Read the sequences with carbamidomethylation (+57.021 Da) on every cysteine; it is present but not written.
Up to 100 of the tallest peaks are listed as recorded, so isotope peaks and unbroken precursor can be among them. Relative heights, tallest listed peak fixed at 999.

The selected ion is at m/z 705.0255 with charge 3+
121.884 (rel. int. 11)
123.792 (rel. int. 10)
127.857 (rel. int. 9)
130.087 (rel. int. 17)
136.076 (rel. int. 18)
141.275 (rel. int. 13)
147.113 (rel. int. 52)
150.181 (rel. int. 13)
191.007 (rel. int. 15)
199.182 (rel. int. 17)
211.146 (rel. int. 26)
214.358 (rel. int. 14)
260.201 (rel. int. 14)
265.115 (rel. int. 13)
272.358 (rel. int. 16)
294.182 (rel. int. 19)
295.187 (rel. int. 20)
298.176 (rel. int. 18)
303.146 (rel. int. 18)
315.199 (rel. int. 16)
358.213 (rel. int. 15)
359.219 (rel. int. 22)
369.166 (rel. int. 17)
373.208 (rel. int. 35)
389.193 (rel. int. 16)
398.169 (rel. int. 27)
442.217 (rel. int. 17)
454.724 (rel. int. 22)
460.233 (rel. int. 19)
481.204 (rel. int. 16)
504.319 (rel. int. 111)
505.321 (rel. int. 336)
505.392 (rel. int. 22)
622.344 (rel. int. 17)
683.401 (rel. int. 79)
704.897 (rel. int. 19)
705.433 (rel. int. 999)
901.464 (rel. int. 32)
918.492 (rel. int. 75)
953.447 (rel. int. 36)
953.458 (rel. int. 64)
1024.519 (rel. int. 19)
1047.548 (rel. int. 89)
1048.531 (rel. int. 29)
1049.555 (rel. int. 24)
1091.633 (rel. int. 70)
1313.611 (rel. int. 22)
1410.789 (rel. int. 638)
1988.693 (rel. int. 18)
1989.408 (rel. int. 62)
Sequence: LLHEQM[+15.9949]NALEQDNSTLIK
Probability: 90%
Also possible: none close
Chemical formula: C89H149N25O32S
Precursor error: +1.2 ppm
Backbone bonds with an ion: 5 of 17
Source protein: Centromere-associated protein E-like isoform X1 (LOC113505257, A0A7E5WSC0)
Species: Trichoplusia ni
Ion assignments: 1047.548 y9, 918.492 y8, 147.113 y1, 953.447 b8, 901.464 y8-NH3, 1048.531 b9-H2O, 130.087 y1-NH3, 199.182 a2, 260.201 y2

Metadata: The study covers Spodoptera frugiperda and Trichoplusia ni. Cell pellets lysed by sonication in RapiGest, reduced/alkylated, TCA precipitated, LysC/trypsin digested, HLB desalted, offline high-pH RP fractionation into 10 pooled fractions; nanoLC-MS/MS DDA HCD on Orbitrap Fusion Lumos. The sample: strain: High Five; material: cells; extract: tryptic peptides, high pH reversed-phase prefractionated; method: MaxQuant Andromeda peak list, HCD FTMS. The proteins underwent trypsin digestion. Multiply charged fragments may be listed at their singly charged m/z, since the data were charge-deconvoluted.